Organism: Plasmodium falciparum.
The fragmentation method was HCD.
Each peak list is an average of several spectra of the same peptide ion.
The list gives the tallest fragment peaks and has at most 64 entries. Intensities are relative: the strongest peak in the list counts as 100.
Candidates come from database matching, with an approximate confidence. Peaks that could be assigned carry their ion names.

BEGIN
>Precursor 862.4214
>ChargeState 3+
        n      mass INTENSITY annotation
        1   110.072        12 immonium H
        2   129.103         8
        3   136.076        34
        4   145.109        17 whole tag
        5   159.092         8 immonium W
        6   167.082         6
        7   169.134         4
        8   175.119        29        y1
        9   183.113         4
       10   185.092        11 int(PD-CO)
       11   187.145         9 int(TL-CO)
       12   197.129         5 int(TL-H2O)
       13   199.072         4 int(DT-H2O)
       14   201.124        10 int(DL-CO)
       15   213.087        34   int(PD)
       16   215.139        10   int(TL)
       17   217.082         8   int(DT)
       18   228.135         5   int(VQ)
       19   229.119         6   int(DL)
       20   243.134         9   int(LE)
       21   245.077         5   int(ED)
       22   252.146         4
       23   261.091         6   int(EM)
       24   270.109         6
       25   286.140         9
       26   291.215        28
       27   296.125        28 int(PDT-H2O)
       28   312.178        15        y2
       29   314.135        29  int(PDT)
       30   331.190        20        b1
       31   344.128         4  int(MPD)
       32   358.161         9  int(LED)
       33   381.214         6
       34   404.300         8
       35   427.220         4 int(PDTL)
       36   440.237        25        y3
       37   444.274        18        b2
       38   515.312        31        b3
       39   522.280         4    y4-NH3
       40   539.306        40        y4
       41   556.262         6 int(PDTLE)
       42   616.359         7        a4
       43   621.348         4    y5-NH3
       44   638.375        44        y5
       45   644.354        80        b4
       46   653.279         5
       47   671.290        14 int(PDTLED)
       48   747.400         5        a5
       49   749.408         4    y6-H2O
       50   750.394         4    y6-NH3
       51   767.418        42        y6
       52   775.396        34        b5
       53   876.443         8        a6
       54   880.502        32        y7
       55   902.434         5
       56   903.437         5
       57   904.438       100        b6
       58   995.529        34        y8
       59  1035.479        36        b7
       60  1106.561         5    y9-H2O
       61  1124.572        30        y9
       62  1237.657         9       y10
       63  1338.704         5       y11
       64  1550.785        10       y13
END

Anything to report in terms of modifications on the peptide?
The answer is yes: an iTRAQ 4-plex tag on the N-terminus.

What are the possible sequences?
(itraq4)-WLAEMEMPDTLEDLEVVQHR [very high, 99%]

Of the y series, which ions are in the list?
y1, y2, y3, y4, y5, y6, y7, y8, y9, y10, y11 and y13.

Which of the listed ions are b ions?
b1, b2, b3, b4, b5, b6 and b7.

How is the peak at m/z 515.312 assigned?
The ion b3 gives the peak at m/z 515.312; it corresponds to the first 3 residues (WLA), charge 1+.